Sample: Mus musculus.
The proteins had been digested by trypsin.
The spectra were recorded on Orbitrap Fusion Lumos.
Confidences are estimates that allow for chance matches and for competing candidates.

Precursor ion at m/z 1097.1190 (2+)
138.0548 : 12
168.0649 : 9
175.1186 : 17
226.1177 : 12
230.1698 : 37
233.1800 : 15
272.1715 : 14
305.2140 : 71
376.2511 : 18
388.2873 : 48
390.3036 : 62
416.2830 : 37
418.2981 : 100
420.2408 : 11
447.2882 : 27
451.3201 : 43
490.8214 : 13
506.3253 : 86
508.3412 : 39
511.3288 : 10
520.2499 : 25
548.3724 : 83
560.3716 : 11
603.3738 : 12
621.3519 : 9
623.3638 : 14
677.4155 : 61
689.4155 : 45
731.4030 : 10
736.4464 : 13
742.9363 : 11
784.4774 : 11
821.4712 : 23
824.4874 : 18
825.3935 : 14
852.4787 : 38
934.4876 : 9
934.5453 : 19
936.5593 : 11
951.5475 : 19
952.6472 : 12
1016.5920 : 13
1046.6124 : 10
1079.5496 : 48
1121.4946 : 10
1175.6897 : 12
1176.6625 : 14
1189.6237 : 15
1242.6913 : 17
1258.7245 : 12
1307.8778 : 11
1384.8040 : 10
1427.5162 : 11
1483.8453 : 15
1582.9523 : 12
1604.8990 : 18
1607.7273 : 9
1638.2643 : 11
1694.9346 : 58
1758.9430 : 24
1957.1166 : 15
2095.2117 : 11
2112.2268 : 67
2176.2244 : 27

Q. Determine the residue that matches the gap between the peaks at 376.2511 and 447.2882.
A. The spacing of 71.0371 matches alanine (A), whose residue mass is 71.0371.

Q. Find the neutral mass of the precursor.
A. 2192.223 Da, the result of (m/z minus 1.00728) times 2.

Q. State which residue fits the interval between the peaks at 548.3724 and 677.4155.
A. The interval measures 129.0431 and matches glutamate (E), residue mass 129.0426.

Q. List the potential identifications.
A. (+304.21)-AALEYVPEPELEPK(+304.21) (0.99)

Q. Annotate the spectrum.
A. 451.3201 (y1), 548.3724 (y2), 677.4155 (y3), 1016.5920 (y6), 1242.6913 (y8), 376.2511 (b1), 447.2882 (b2), 560.3716 (b3), 689.4155 (b4), 852.4787 (b5), 951.5475 (b6), 824.4874 (a5), 305.2140 (tag ion)

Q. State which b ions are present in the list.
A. b1, b2, b3, b4, b5 and b6.

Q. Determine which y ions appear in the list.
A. y1, y2, y3, y6 and y8.